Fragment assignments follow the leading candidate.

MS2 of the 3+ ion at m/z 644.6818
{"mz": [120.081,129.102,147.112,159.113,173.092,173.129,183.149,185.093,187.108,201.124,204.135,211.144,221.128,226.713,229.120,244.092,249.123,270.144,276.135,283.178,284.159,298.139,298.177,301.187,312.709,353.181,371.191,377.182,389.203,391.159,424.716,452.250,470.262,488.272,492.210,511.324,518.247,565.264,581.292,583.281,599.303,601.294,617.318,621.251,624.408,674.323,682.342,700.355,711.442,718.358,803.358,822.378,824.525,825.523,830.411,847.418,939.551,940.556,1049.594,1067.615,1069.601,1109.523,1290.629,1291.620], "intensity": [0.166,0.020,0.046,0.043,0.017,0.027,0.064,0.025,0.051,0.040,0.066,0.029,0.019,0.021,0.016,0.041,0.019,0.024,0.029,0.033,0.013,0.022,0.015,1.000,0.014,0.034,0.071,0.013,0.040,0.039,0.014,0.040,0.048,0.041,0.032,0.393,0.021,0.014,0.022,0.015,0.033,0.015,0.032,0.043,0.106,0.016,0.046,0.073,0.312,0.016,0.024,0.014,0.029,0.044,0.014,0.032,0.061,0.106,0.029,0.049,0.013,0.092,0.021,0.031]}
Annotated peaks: y1 +K (147.112); y2 +G (204.135); y3 +P (301.187); y5 +PI (511.324); y6 +L (624.408); y6²⁺ (312.709); y7 +S (711.442); y8 +L (824.525); y9 +D (939.551); y10 +Q (1067.615); b2 +VS (187.108); b4 +TT (389.203); b5 +V (488.272); b6 +E (617.318); b7 +T (718.358); y1-H2O (129.102); y3-H2O (283.178); y3-NH3 (284.159); y10-H2O (1049.594); b3-H2O (270.144); b4-H2O (371.191); b5-H2O (470.262); b6-H2O (599.303); b7-H2O (700.355); b8-H2O (847.418); b12-H2O (1290.629); a2 (159.113); internal TV-CO (173.129); internal LP-CO (183.149); internal TV (201.124); internal LP (211.144); internal TF-CO (221.128); internal VE (229.120); internal QD (244.092); internal TF (249.123); internal FQ (276.135); internal SLP (298.177); internal TFQ (377.182); internal FQD (391.159); internal TFQD (492.210); immonium F (120.081)
Plausible peptides:
1) VSTTVETFQDLSLPIPGK (confidence 99%)
Error: -0.8 ppm
Matched intensity: 82%
Cleavages seen: 14 of 17
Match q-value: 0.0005
Protein: Ubiquitin carboxyl-terminal hydrolase 20 (USP20, Q9Y2K6)
Protein positions: 465-482
Measured neutral mass: 1931.024 Da

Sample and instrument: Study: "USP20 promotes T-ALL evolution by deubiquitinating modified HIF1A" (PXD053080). The sample was obtained from Homo sapiens. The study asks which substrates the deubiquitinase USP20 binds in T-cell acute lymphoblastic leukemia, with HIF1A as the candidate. Recorded for this sample: material: cell lysate immunoprecipitate; genotype: USP20-Flag overexpression; treatment: anti-Flag (USP20-Flag) pull-down. The peptides result from digestion with trypsin. Instrument: Orbitrap Exploris 480. Where isotope peaks gave a fragment's charge, it was converted to its singly charged m/z.